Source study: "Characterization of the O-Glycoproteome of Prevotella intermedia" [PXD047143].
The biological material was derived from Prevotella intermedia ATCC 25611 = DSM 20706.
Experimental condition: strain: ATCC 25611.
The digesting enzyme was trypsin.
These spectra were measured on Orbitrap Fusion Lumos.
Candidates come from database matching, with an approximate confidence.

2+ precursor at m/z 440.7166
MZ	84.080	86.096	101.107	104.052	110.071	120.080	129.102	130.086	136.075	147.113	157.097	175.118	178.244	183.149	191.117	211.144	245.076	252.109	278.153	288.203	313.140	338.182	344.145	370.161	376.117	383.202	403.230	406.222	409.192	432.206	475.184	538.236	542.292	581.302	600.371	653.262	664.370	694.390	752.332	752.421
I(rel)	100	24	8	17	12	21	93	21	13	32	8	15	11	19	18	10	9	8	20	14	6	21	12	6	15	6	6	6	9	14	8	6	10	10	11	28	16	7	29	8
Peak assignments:
84.080 immonium K-NH3
101.107 a1
104.052 immonium M
129.102 y1-H2O
130.086 y1-NH3
147.113 y1
211.144 b2-NH3
278.153 y2
344.145 internal VDE
376.117 internal DEM
409.192 y3
432.206 prec-NH3^2+
475.184 internal VDEM
538.236 y4
653.262 y5
752.332 y6
Call: KVDEMMK (confidence 99%)
Elemental formula: C36H65N9O12S2 | Precursor error: -0.9 ppm | Share of listed intensity explained: 59% | Neutral mass: 879.419 Da | Residues the ladder does not order: none